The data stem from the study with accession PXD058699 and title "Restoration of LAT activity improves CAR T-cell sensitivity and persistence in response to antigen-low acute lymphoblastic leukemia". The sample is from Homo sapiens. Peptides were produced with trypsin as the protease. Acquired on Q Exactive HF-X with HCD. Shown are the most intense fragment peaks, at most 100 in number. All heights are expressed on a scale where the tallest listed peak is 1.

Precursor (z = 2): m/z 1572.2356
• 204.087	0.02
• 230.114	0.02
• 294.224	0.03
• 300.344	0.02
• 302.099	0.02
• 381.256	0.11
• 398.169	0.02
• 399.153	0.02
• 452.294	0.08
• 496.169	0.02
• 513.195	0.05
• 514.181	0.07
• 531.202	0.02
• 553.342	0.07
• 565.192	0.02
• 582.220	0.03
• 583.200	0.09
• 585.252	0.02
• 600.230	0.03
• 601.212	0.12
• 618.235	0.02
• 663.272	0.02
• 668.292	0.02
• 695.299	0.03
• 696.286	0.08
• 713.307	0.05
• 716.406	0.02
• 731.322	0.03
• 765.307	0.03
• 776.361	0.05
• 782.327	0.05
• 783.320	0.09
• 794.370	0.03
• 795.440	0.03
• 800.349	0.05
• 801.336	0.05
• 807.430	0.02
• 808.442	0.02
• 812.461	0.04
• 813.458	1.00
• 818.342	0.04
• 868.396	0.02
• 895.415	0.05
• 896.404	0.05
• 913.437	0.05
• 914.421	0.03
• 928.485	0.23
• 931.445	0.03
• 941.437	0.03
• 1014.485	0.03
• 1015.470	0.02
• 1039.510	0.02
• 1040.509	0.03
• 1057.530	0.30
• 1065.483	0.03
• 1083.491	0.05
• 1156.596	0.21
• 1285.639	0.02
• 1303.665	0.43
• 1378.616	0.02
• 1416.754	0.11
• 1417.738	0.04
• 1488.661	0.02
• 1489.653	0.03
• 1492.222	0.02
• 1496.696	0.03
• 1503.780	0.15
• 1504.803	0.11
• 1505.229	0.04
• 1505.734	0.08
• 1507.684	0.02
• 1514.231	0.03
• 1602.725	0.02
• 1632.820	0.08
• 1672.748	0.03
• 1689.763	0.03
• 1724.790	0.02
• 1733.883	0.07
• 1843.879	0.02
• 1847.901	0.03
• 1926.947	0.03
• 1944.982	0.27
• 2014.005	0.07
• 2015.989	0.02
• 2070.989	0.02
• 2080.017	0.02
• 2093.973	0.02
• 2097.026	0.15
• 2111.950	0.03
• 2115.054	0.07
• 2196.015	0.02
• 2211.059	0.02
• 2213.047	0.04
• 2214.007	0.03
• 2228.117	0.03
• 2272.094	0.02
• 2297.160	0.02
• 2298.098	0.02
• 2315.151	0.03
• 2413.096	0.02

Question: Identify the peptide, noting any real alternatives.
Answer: QTADDSLSLTS[+79.9663]PNTESIFVEDPYTASLR[+6.0201]
How sure: 99%

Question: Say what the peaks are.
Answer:
  230.114 b2
  294.224 y2
  302.099 ADD internal
  381.256 y3
  398.169 b4-H2O
  399.153 b4-NH3
  452.294 y4
  513.195 b5-H2O
  514.181 b5-NH3
  531.202 b5
  553.342 y5
  600.230 b6-H2O
  601.212 b6-NH3
  618.235 b6
  713.307 b7-H2O
  716.406 y6
  731.322 b7
  795.440 y7-H2O
  800.349 b8-H2O
  801.336 b8-NH3
  813.458 y7
  913.437 b9-H2O
  914.421 b9-NH3
  928.485 y8
  931.445 b9
  1014.485 b10-H2O
  1015.470 b10-NH3
  1039.510 y9-H2O
  1040.509 y9-NH3
  1057.530 y9
  1156.596 y10
  1285.639 y11-H2O
  1303.665 y11
  1416.754 y12
  1503.780 y13
  1632.820 y14
  1733.883 y15
  1847.901 y16
  1926.947 y17-H2O
  1944.982 y17
  2014.005 y18-H3PO4
  2093.973 y18-H2O
  2111.950 y18
  2115.054 y19-H3PO4
  2196.015 y19-NH3
  2228.117 y20-H3PO4
  2315.151 y21-H3PO4

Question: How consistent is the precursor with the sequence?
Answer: The mass error is +7.6 ppm, as the calculated m/z is 1572.2236.

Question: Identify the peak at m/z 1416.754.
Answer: m/z 1416.754 is y12: the last 12 residues (IFVEDPYTASLR), charge 1+.

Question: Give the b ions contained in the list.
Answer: b2, b5, b6, b7 and b9.

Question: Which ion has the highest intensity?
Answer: The identity of the m/z 813.458 peak is y7: the last 7 residues (PYTASLR), charge 1+.